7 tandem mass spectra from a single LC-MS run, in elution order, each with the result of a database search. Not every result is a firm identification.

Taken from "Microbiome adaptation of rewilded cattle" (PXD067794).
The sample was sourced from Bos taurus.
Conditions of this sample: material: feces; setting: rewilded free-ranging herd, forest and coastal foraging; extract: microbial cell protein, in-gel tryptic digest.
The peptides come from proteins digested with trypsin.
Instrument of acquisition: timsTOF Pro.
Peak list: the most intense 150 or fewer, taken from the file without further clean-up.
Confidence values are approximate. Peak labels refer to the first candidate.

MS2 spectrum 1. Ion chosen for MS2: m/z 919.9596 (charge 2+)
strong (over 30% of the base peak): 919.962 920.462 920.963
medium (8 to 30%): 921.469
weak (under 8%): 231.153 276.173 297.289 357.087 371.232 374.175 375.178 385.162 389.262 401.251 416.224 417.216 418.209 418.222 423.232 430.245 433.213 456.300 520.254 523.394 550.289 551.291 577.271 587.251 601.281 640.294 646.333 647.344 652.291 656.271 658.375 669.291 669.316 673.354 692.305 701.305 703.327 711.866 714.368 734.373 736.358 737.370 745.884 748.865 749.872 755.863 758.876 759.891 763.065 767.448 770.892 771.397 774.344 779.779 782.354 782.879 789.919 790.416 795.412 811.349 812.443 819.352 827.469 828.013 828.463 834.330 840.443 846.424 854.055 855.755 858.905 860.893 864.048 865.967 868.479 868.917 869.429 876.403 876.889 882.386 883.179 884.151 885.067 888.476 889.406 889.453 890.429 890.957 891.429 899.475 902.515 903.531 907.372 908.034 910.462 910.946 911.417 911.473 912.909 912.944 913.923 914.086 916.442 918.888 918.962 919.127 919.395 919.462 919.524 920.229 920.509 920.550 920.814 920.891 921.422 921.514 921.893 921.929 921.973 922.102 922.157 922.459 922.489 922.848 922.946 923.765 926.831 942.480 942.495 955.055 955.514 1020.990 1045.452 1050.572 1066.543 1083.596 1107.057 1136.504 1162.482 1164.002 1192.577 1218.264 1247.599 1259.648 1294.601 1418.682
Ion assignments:
456.300	y4
827.469	y7 +LQ[+0.9840]E
942.495	y8 +D
276.173	b2 +FK
389.262	b3 +L
734.373	b6 +EES
Putative IDs:
1) FKLEESYDLQ[+0.9840]EPLAR | possible, 50%
2) another sequence or form | possible, 50%

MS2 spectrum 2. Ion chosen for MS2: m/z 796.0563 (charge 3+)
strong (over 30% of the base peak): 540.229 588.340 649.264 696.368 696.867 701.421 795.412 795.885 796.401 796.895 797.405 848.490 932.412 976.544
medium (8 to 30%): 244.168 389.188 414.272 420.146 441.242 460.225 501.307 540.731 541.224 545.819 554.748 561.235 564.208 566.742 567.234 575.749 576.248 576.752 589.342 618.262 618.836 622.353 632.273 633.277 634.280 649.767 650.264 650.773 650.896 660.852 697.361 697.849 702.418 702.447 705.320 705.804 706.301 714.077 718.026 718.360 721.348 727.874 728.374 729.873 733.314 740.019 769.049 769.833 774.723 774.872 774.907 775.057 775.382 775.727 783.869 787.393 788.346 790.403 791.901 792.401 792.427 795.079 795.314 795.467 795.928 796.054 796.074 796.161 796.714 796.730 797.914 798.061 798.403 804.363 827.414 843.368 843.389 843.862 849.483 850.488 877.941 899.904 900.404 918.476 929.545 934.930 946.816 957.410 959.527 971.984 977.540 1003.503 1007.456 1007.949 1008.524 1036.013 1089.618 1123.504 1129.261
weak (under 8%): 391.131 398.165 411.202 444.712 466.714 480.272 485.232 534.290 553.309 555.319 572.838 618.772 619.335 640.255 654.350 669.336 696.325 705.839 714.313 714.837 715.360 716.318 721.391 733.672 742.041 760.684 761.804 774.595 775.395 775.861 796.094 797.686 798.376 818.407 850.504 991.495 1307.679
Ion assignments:
244.168	y2 +PK
414.272	y4 +GL
501.307	y5 +S
588.340	y6 +S
701.421	y7 +I
848.490	y8 +F
976.544	y9 +Q
1089.618	y10 +L
727.874	y13²⁺ +MAM[+31.9898]
791.901	y14²⁺ +Q
827.414	y15²⁺ +A
877.941	y16²⁺ +T
561.235	b5
632.273	b6 +A
733.314	b7 +T
804.363	b8 +A
932.412	b9 +Q
959.527	y9-NH3
480.272	y9-NH3²⁺
818.407	y15-H2O²⁺
705.320	a7
774.723	prec-CH4SO³⁺
796.054	prec³⁺
391.131	internal M[+15.9949]QD
589.342	y6+i
633.277	b6+i
634.280	b6+2i
702.418	y7+i
728.374	y13²⁺+i
775.057	prec-CH4SO³⁺+i
775.395	prec-CH4SO³⁺+2i
775.727	prec-CH4SO³⁺+3i
792.401	y14²⁺+i
977.540	y9+i
Putative IDs:
1) VAM[+15.9949]QDATAQMAM[+31.9898]LQFISSGLPK | possible, 55%
2) VAM[+15.9949]QDATAQM[+31.9898]AMLQFISSGLPK | unlikely, 35%
Positional isomers that this scan does not fully resolve.

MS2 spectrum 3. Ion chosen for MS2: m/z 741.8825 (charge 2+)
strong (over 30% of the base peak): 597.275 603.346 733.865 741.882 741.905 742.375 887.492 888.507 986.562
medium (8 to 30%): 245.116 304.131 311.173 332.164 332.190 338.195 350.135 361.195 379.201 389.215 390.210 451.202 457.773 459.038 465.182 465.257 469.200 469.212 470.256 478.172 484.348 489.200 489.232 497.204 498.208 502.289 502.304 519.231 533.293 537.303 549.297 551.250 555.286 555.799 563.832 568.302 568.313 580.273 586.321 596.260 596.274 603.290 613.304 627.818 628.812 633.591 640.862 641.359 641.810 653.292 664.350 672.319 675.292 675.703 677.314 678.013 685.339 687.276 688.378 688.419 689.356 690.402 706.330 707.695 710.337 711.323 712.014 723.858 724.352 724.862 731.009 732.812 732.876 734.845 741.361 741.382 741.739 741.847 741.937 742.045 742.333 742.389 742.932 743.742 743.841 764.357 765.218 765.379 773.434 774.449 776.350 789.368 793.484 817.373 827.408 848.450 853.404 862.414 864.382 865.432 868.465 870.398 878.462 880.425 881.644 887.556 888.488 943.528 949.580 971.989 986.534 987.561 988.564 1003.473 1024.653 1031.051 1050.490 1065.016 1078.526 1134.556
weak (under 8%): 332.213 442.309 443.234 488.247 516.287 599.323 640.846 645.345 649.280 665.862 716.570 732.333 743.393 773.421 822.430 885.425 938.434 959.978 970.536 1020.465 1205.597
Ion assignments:
332.190	y3 +GQK
389.215	y4 +G
502.304	y5 +L
603.346	y6 +T
887.492	y9 +NGL
986.562	y10 +V
640.862	y12²⁺ +FF
350.135	b3 +SS[+27.9949]F
497.204	b4 +F
596.274	b5 +V
880.425	b8 +NGL
586.321	y6-NH3
689.356	y13-H2O²⁺
862.414	b8-H2O
1134.556	b11-NH3
469.212	a4
732.876	prec-H2O²⁺
741.882	prec²⁺
888.488	y9+i
987.561	y10+i
988.564	y10+2i
Putative IDs:
1) SS[+27.9949]FFVNGLTLGGQK | possible, 40%
2) S[+27.9949]SFFVNGLTLGGQK | possible, 40%
3) [+27.9949]-SSFFVNGLTLGGQK | unlikely, 5%
Positional isomers that this scan does not fully resolve.

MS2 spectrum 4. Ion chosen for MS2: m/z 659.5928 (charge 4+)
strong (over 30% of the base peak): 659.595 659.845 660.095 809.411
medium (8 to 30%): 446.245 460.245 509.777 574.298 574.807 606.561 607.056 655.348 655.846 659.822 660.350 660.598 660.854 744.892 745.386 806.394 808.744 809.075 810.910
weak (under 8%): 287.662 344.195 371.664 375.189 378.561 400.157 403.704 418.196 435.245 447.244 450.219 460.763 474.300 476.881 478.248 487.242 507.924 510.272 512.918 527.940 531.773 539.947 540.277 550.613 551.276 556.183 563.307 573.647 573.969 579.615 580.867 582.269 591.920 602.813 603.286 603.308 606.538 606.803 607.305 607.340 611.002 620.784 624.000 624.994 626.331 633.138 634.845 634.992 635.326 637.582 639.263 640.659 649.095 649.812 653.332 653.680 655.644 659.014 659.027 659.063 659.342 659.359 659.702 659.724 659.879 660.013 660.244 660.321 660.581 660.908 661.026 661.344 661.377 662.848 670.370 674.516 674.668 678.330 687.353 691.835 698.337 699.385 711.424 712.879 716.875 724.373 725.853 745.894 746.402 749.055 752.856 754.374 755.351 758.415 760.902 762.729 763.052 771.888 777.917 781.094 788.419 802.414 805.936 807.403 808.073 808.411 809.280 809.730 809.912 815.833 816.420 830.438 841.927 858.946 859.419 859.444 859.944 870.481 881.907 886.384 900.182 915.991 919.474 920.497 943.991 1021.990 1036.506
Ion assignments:
870.481	y8
744.892	y14²⁺
809.411	y15²⁺ +E
539.947	y15³⁺
858.946	y16²⁺ +V
943.991	y18²⁺ +GI
724.373	y20³⁺ +HF
762.729	y21³⁺ +D
606.561	y22⁴⁺ +H
375.189	b6²⁺
806.394	b7 +G
403.704	b7²⁺
919.474	b8 +I
460.245	b8²⁺
509.777	b9²⁺ +V
574.298	b10²⁺ +E
602.813	b11²⁺ +G
634.992	b17³⁺
830.438	b23³⁺
655.348	prec-NH3⁴⁺
659.595	prec⁴⁺
540.277	y15³⁺+i
635.326	b17³⁺+i
807.403	b7+i
809.912	y15²⁺+i
859.444	y16²⁺+i
859.944	y16²⁺+2i
Putative IDs:
1) VIHDHFGIVEGLM[+15.9949]TTVHAITATQ[+0.9840]K | likely, 70%
2) another sequence or form | unlikely, 30%

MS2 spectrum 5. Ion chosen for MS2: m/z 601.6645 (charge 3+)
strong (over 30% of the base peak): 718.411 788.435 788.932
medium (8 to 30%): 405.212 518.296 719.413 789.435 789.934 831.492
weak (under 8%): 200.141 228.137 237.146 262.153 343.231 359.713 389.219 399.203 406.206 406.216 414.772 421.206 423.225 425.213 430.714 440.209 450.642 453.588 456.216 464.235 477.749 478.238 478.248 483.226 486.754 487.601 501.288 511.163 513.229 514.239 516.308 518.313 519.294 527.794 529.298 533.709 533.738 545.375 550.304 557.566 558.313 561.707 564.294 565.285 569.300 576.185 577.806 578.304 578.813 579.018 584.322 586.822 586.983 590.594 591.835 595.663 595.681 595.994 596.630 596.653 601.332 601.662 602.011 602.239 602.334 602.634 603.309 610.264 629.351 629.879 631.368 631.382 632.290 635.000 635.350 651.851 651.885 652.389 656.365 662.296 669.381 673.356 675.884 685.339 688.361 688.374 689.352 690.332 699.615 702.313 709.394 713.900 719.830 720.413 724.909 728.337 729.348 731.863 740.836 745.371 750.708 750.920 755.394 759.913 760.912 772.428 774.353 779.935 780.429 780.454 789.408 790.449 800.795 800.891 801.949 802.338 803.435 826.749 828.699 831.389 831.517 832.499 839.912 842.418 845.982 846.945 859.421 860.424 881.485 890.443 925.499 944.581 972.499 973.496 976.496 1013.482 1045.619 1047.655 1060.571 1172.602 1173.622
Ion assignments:
405.212	y3 +TER
518.296	y4 +L
631.382	y5 +I
718.411	y6 +S
359.713	y6²⁺
831.492	y7 +I
944.581	y8 +L
1045.619	y9 +T
651.885	y11²⁺ +EK
709.394	y12²⁺ +D
759.913	y13²⁺ +T
788.435	y14²⁺ +G
228.137	b2 +[+57.0215]-GI
859.421	b8
972.499	b9 +L
486.754	b9²⁺
1172.602	b11 +IS
586.822	b11²⁺
750.920	y13-H2O²⁺
779.935	y14-NH3²⁺
483.226	b5-H2O
421.206	b8-H2O²⁺
477.749	b9-H2O²⁺
478.238	b9-NH3²⁺
577.806	b11-H2O²⁺
200.141	a2
595.663	prec-H2O³⁺
406.216	y3+i
478.248	b9-H2O²⁺+i
578.304	b11-H2O²⁺+i
595.994	prec-H2O³⁺+i
652.389	y11²⁺+i
719.413	y6+i
720.413	y6+2i
788.932	y14²⁺+i
789.435	y14²⁺+2i
789.934	y14²⁺+3i
832.499	y7+i
860.424	b8+i
973.496	b9+i
Putative IDs:
1) [+57.0215]-GIGTDEKTLISILTER | likely, 65%
2) another sequence or form | unlikely, 35%

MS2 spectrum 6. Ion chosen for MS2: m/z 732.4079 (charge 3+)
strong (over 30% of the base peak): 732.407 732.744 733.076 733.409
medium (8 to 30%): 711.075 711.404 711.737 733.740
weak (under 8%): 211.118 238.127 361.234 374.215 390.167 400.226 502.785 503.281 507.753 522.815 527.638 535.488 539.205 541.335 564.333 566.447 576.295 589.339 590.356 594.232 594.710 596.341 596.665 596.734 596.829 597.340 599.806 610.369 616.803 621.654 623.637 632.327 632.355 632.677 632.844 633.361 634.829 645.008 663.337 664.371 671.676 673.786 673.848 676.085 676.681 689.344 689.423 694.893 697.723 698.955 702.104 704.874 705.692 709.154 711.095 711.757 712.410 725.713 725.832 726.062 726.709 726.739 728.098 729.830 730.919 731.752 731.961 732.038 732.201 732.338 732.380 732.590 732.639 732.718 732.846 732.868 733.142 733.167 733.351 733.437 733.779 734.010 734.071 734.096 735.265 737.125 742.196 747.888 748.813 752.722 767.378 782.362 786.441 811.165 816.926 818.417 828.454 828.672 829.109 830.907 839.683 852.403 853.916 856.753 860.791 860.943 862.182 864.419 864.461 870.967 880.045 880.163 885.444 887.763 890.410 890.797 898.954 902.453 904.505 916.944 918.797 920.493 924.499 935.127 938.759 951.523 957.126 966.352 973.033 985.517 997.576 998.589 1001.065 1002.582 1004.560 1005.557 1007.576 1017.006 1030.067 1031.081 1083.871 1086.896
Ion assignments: none made
Putative IDs: unknown

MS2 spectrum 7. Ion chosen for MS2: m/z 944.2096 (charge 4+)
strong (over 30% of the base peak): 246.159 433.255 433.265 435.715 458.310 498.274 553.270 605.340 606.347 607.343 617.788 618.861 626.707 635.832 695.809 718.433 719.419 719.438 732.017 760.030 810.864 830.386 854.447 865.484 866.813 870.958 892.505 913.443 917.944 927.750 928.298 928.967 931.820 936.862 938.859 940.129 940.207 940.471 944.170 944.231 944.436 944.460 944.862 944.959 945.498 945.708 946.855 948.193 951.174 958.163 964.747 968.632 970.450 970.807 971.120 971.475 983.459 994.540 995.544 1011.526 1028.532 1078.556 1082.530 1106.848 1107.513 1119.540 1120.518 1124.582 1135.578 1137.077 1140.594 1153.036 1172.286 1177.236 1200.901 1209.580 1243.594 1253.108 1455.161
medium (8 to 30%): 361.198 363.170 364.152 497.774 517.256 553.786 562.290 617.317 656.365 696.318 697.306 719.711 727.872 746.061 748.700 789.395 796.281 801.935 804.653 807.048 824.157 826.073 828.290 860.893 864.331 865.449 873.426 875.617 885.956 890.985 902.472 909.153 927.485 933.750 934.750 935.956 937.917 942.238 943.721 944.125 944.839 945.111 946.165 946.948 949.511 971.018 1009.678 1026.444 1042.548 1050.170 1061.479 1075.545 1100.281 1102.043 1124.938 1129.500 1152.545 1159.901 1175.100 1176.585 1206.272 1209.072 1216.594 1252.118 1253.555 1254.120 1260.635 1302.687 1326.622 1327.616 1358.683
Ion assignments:
246.159	y2 +AR
458.310	y4 +LV
605.340	y5 +M[+15.9949]
718.433	y6 +I
865.484	y7 +F
433.255	y7²⁺
994.540	y8 +E
497.774	y8²⁺
562.290	y9²⁺ +E
635.832	y10²⁺ +F
971.018	y16²⁺
1078.556	y18²⁺ +TN
435.715	b8²⁺
695.809	b12²⁺
1152.545	b20²⁺
1209.072	b21²⁺ +L
1455.161	b25²⁺
970.450	b25³⁺
553.786	y9-NH3²⁺
1129.500	b10-NH3
1243.594	b22-H2O²⁺
364.152	internal SFE
719.438	y6+i
Putative IDs:
1) KNEAAINEIM[+31.9898]EDLDTNVDKQLSFEEFIM[+15.9949]LVAR | unlikely, 35%
2) another sequence or form | likely, 65%